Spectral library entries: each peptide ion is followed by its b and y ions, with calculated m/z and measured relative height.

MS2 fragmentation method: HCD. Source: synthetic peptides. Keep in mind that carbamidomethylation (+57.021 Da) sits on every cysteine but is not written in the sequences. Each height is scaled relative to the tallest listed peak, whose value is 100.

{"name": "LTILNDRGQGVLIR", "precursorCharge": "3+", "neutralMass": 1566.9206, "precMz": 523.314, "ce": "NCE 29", "mz": [175.1190,215.1390,328.2231,401.2871,449.7827,507.2962,557.3770,564.3176,620.8597,677.4017,727.9255,742.4570], "y": [6,18,2,1,8,5,3,46,77,100,46,2], "ann": ["y1","b2","b3","y3","y8 2+","y9 2+","y5","y10 2+","y11 2+","y12 2+","y13 2+","y7"]}

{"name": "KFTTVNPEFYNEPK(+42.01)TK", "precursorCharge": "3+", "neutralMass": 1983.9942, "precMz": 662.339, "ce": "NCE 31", "mz": [147.1128,248.1605,276.1707,346.1923,377.2183,394.7187,418.2660,459.2400,461.2375,478.2660,515.3188,577.3344,644.3614,647.8193,691.3774,735.8486,758.4043,917.4727,921.4677,1064.5411,1068.5360,1197.5786,1227.6045,1294.6313], "y": [9,7,5,8,5,6,6,5,5,6,100,19,19,12,72,1,55,47,50,27,53,3,5,2], "ann": ["y1","y2","b2","b6 2+","b3","b7 2+","y3","b8 2+","y7 2+","b4","y4","b5","y5","y10 2+","b6","b12 2+","y6","b8","y7","b9","y8","y9","b10","y10"]}

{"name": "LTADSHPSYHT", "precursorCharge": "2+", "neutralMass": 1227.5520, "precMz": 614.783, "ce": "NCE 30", "mz": [120.0655,215.1390,257.1244,371.1694,401.2031,414.6854,420.1878,472.1989,488.2351,507.2198,507.7174,555.2542,558.2413,604.2725,625.2940,741.3315,828.3635,943.3904,972.4421,1014.4276,1115.4752], "y": [11,42,33,6,15,12,4,6,5,8,46,43,54,100,35,13,23,24,24,55,12], "ann": ["y1","b2","y2","y6 2+","b4","y7 2+","y3","y8 2+","b5","y4","y9 2+","b10 2+","y10 2+","y5","b6","y6","y7","y8","b9","y9","y10"]}

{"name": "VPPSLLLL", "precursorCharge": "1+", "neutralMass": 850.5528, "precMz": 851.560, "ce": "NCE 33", "mz": [197.1284,245.1860,294.1812,381.2133,494.2973,607.3813,655.4389,720.4655,752.4916], "y": [34,3,4,9,25,43,8,27,100], "ann": ["b2","y2","b3","b4","b5","b6","y6","b7","y7"]}

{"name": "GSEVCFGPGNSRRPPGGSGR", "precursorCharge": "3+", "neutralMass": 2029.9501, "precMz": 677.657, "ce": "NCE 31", "mz": [175.1190,274.1034,627.3209,676.3505,702.8255,829.9000], "y": [67,67,100,33,100,67], "ann": ["y1","b3","y7","y14 2+","b13 2+","y16 2+"]}

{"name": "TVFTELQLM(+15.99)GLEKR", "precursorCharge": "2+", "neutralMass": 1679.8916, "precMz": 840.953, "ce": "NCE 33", "mz": [175.1190,201.1234,303.2139,348.1918,432.2565,449.2395,495.7737,545.3406,552.3157,578.2820,602.3621,616.8370,667.3608,691.3661,740.8951,749.3975,790.4293,819.4247,862.4815,932.5088,990.5401,1103.6241,1232.6667,1333.7144,1480.7828], "y": [33,100,41,29,17,14,4,6,16,12,52,9,24,9,55,42,4,7,50,3,65,47,32,31,26], "ann": ["y1","b2","y2","b3","y3","b4","y8 2+","y4","y9 2+","b5","y5","y10 2+","y11 2+","b6","y12 2+","y6","y13 2+","b7","y7","b8","y8","y9","y10","y11","y12"]}

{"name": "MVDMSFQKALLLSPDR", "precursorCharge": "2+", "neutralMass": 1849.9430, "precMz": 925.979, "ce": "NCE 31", "mz": [175.1190,231.1162,346.1431,387.1987,474.2307,477.1836,506.8111,564.2156,570.8404,587.3148,644.3746,687.8906,700.3988,810.9243,813.4828,839.3427,860.4586,884.5200,967.4376,1012.6149,1038.4747,1140.6736,1151.5587,1264.6428,1287.7419,1374.7739,1505.8145,1620.8414,1719.9098], "y": [36,20,80,33,62,7,5,8,4,39,7,13,45,36,46,8,13,100,5,67,15,52,9,5,45,44,10,26,5], "ann": ["y1","b2","b3","y3","y4","b4","y9 2+","b5","y10 2+","y5","y11 2+","y12 2+","y6","y14 2+","y7","b7","y15 2+","y8","b8","y9","b9","y10","b10","b11","y11","y12","y13","y14","y15"]}